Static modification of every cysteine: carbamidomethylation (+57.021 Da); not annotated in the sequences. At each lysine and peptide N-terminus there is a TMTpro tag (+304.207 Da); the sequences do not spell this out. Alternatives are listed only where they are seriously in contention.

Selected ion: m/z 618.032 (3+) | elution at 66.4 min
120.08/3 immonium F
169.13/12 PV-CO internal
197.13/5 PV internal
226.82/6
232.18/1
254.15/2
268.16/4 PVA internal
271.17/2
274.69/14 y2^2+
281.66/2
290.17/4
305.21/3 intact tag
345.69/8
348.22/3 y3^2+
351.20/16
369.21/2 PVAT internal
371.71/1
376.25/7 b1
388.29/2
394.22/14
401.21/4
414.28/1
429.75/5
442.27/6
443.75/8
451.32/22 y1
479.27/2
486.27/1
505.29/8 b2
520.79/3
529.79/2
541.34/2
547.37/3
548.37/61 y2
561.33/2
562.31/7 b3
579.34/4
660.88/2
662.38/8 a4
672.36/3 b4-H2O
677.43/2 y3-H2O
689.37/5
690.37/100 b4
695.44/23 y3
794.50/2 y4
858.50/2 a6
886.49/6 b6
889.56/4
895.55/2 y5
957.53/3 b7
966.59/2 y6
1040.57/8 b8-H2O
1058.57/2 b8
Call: AEGQPVATVFPK
How sure: 0.99
Modified residues: only the fixed ones
Molecular formula: C73[13C]14H140N16[15N]4O23
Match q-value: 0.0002
Residues whose order the peaks leave open: P5-V6

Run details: The proteins underwent trypsin digestion. The experiment used Orbitrap Fusion Lumos as its mass spectrometer.